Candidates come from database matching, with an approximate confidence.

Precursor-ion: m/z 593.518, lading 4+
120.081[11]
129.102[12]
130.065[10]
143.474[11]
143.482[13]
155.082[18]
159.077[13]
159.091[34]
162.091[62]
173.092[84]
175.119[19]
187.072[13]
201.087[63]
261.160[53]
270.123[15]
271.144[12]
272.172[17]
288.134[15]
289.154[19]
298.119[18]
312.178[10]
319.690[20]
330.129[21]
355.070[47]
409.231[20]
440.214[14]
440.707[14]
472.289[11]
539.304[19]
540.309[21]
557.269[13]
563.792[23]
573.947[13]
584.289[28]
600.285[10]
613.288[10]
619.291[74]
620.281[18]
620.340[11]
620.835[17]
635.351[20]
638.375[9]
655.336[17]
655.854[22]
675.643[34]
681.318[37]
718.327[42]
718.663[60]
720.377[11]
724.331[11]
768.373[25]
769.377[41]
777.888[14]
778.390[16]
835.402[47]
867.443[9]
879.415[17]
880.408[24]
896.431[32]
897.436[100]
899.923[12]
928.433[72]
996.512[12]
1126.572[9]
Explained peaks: 175.119 [y1 +R], 272.172 [y2 +P], 409.231 [y3 +H], 638.375 [y5 +TK], 319.690 [y5++], 867.443 [y7 +ND], 1126.572 [y9 +MK], 563.792 [y9++], 620.340 [y10++ +I], 655.854 [y11++ +A], 720.377 [y12++ +E], 777.888 [y13++ +D], 835.402 [y14++ +D], 557.269 [y14+++], 899.923 [y15++ +E], 600.285 [y15+++], 928.433 [y16++ +G], 619.291 [y16+++], 681.318 [y17+++ +W], 724.331 [y18+++ +E], 201.087 [b2 +AE], 330.129 [b3 +E], 769.377 [y13-NH3++], 173.092 [a2], 159.077 [internal GE-CO], 187.072 [internal GE], 159.091 [imm. W], 620.835 [y10++ isotope], 778.390 [y13++ isotope]
Candidates, best first:
* AEEWGEDDEAIMKNDTKHPR, probability 90%
Mods: none | Monoisotopic mass: 2370.0546 Da | Explained intensity: 47% | Taxon: Caenorhabditis elegans | Measured neutral mass: 2370.043 Da | Stretches of unproven order: A1-E2, M12-K13, N14-D15, T16-K17

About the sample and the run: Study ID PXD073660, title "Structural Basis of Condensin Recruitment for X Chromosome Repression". This one is from Caenorhabditis elegans. Conditions of this sample: treatment: BS3 cross-linking; dose: 0.5 mM BS3; extract: in-gel trypsin digest of cross-linked bands. Cleaved with trypsin. Mass spectrometer used: Orbitrap Ascend.